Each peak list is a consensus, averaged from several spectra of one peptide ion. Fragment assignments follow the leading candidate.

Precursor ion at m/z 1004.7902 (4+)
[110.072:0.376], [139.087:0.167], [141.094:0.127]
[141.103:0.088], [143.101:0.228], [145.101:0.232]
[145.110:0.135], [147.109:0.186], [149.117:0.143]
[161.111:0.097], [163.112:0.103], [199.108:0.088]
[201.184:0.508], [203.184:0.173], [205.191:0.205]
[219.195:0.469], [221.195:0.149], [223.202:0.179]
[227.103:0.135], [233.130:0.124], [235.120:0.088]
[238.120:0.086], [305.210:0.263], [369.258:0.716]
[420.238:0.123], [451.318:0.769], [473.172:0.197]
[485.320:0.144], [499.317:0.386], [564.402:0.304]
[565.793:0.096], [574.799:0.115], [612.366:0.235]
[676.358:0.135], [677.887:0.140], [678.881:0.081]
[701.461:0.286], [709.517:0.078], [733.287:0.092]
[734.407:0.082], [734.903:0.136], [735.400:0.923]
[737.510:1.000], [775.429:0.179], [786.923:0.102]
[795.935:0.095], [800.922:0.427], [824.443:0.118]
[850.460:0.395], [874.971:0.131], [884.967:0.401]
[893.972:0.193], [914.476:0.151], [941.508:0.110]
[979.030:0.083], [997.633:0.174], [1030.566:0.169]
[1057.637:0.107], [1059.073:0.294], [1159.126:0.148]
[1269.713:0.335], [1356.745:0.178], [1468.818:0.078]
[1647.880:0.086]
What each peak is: 451.318: y1 +K[+304.2054], 564.402: y2 +I, 701.461: y3 +H, 1057.637: y6 +EQV, 1269.713: y8 +PD, 1356.745: y9 +S, 678.881: y9++, 795.935: y11++ +PH, 1647.880: y12 +G, 824.443: y12++, 874.971: y13++ +T, 1030.566: y16++ +PTI, 1059.073: y17++ +G, 1159.126: y19++ +SI, 737.510: b1 +[+304.2054]-K[+304.2054], 369.258: b1++, 997.633: b3 +PY, 499.317: b3++, 612.366: b5++ +PE, 677.887: b6++ +M, 735.400: b7++ +D, 800.922: b8++ +M, 850.460: b9++ +V, 893.972: b10++ +S, 979.030: b12++ +IG, 786.923: y11-H2O++, 884.967: b10-H2O++, 941.508: b11-H2O++, 709.517: a1, 199.108: int PT, 227.103: int PE, 235.120: int PH, 473.172: int PEMD, 733.287: int PYPEMD, 110.072: immonium H, 305.210: cleaved tag
Possible identities:
* [+304.2054]-K[+304.2054]PYPEMDMVSIGPTITGPHSPDEQVHIK[+304.2054]: very strong, 99%
Mods: an iTRAQ 8-plex tag on the N-terminus, an iTRAQ 8-plex tag on K1 and an iTRAQ 8-plex tag on K28 | Chemical formula: C158[13C]21H287N44[15N]3O52S2 | Monoisotopic mass: 4015.1315 Da | Share of listed intensity explained: 68% | Bond coverage: 19 of 27 | Order not fixed by the main ion series: P2-Y3, P4-E5, P13-I15, P18-H19, P21-D22, E23-V25

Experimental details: Taxonomy: Escherichia coli. Ion dissociation was performed by HCD.